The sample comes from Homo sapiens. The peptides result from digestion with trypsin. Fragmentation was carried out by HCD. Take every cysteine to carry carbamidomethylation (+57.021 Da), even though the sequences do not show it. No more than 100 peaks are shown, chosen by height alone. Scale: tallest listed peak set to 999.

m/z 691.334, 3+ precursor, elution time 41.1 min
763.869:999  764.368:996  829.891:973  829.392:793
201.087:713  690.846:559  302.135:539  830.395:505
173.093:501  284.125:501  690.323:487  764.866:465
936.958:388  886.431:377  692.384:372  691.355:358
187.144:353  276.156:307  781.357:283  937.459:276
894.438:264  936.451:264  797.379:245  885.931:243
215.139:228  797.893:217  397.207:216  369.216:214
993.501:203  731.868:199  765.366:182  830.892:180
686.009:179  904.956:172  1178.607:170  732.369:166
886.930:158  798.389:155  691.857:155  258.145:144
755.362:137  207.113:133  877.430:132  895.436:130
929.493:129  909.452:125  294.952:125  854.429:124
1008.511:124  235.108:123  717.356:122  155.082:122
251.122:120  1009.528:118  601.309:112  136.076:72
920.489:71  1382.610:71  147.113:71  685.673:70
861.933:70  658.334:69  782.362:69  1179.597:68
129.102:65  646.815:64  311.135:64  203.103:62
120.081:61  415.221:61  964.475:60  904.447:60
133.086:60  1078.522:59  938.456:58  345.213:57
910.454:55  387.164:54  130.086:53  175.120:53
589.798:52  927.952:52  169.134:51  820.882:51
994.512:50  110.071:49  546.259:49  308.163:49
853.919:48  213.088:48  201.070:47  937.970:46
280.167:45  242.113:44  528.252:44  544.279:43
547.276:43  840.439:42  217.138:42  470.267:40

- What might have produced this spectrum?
  AETLMFSNNAVISM(ox)RDEK
Confidence: 0.99

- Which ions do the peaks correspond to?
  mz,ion
120.081,imm F
129.102,y1-H2O
130.086,y1-NH3
147.113,y1
173.093,a2
187.144,int. TL-CO
201.087,b2
207.113,int. FS-CO
215.139,int. TL
235.108,int. FS
258.145,y2-H2O
276.156,y2
284.125,b3-H2O
302.135,b3
387.164,int. SNNA
397.207,b4-H2O
415.221,b4
528.252,b5-H2O
546.259,b5
547.276,y4
589.798,y10^2+
646.815,y11^2+
717.356,y6-CH4SO
731.868,y13-CH4SO^2+
732.369,y13-CH4SO^2+ M+1
755.362,y13-NH3^2+
763.869,y13^2+
764.368,y13^2+ M+1
764.866,y13^2+ M+2
765.366,y13^2+ M+3
781.357,y6
782.362,y6 M+1
820.882,y14-NH3^2+
829.392,y14^2+
829.891,y14^2+ M+1
830.395,y14^2+ M+2
830.892,y14^2+ M+3
877.430,y15-NH3^2+
885.931,y15^2+
886.431,y15^2+ M+1
886.930,y15^2+ M+2
894.438,y7
895.436,y7 M+1
927.952,y16-NH3^2+
936.451,y16^2+
936.958,y16^2+ M+1
937.459,y16^2+ M+2
993.501,y8
994.512,y8 M+1